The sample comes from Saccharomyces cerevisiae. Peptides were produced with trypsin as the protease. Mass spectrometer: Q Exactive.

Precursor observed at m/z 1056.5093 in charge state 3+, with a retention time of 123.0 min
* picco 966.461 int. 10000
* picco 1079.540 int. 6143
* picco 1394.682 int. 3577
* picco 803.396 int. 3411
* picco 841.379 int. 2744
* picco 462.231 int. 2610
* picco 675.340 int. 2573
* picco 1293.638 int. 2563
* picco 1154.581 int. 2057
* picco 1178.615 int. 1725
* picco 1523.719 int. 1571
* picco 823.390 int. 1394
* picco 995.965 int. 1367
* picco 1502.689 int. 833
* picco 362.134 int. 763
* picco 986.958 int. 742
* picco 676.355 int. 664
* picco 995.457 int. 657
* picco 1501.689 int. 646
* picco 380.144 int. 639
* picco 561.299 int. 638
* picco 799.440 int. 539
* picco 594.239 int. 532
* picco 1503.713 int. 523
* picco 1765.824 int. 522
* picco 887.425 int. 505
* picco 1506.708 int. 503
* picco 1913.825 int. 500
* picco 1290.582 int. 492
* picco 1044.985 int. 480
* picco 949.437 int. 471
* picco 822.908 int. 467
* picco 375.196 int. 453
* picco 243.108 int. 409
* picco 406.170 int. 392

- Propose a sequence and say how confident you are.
  ESYVDKHPVVTFNQETDVIYQNVSAER (confidence 99%)

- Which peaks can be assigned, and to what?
  243.108: internal-NQ | 362.134: b3-H2O | 375.196: y3 | 380.144: b3 | 406.170: internal-YQN | 462.231: y4 | 561.299: y5 | 594.239: b5 | 675.340: y6 | 803.396: y7 | 822.908: b14++ | 841.379: b7-H2O | 887.425: b15++ | 949.437: y8-NH3 | 966.461: y8 | 986.958: b17-NH3++ | 995.457: b17++ | 995.965: b17++ isotope | 1044.985: b18++ | 1079.540: y9 | 1154.581: b10 | 1178.615: y10 | 1293.638: y11 | 1394.682: y12 | 1506.708: y13-NH3 | 1523.719: y13 | 1765.824: y15

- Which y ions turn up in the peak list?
  y3, y4, y5, y6, y7, y8, y9, y10, y11, y12, y13 and y15.

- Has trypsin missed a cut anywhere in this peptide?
  1, after K6.